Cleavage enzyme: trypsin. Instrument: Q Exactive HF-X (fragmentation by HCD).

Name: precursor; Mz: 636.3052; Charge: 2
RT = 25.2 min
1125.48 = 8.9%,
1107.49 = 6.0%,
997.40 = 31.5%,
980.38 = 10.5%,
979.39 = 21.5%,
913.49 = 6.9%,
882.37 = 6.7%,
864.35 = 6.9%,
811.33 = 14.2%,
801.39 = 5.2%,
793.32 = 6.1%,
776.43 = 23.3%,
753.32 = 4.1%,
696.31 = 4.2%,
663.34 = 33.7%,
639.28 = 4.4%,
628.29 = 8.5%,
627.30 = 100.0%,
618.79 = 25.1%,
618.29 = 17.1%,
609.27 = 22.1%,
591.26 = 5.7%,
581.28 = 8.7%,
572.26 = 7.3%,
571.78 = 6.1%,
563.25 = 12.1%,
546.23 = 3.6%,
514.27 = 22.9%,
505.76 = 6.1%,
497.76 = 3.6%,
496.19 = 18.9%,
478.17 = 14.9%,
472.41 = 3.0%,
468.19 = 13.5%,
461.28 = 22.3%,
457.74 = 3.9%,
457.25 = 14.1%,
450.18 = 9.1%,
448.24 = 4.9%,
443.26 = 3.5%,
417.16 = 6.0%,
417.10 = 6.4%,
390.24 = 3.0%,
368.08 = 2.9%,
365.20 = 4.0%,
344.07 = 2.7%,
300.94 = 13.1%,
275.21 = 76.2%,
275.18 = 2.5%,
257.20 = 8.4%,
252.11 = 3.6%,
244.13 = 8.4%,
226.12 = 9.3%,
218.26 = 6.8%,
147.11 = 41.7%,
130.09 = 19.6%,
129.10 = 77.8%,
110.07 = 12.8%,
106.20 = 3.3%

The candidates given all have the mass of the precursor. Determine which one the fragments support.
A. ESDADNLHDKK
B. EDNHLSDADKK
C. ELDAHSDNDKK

B = EDNHLSDADKK.

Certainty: near certain
What each peak is:
- 110.07: Imm-H
- 129.10: y(1)-H2O
- 130.09: y(1)-NH3
- 147.11: y(1)
- 244.13: internal DK
- 252.11: internal NH
- 257.20: y(2)-H2O
- 275.21: y(2)
- 365.20: internal NHL
- 390.24: y(3)
- 443.26: y(4)-H2O
- 448.24: y(8)-H2O++
- 457.25: y(8)++
- 461.28: y(4)
- 468.19: a(4)
- 478.17: b(4)-H2O
- 496.19: b(4)
- 505.76: y(9)-NH3++
- 514.27: y(9)++
- 563.25: b(10)++
- 571.78: y(10)++
- 581.28: a(5)
- 591.26: b(5)-H2O
- 609.27: b(5)
- 627.30: prec-H2O++
- 663.34: y(6)
- 696.31: b(6)
- 776.43: y(7)
- 793.32: b(7)-H2O
- 811.33: b(7)
- 864.35: b(8)-H2O
- 882.37: b(8)
- 913.49: y(8)
- 979.39: b(9)-H2O
- 980.38: b(9)-NH3
- 997.40: b(9)
- 1107.49: b(10)-H2O
- 1125.48: b(10)